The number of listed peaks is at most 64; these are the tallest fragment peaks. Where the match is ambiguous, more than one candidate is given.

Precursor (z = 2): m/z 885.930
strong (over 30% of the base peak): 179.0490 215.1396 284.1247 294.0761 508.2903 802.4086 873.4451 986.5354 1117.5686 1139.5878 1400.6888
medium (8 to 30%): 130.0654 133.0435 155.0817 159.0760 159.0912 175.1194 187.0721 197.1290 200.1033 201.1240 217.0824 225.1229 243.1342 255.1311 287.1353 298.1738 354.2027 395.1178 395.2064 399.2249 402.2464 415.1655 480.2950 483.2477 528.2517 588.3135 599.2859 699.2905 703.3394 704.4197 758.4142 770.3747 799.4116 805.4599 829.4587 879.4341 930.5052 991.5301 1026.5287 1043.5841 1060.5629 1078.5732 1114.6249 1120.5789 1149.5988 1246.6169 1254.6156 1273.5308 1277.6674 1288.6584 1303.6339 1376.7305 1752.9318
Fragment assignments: 179.0490 y1, 294.0761 y2, 395.1178 y3, 395.2064 b4, 508.2903 b5, 704.4197 b7, 805.4599 b8, 991.5301 b9, 1078.5732 b10, 1149.5988 b11, 1277.6674 b12, 1376.7305 b13, 1060.5629 b10-18, 480.2950 a5, 287.1353 int(SAQ), 133.0435 C(cam) immonium, 159.0912 W immonium
First choice: GLSHLPVTWSAQVTDC(+57.02) (confident, 99%)
Modifications: carbamidomethylation on C16
Calculated mass: 1769.8407 Da
Intensity explained: 26%
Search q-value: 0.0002
Source protein: Cytochrome P450 107B1 (SRIMR7_06490, A0ABY3YUS8)
Observed mass: 1769.845 Da

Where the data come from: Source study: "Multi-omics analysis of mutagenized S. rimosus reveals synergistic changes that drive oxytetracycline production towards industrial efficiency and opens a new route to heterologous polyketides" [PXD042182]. The sample under study is from Streptomyces rimosus subsp. rimosus. Proteins were proteolysed with trypsin. Which instrument? Q Exactive HF. The software merged each recognised isotope cluster into one peak at charge 1.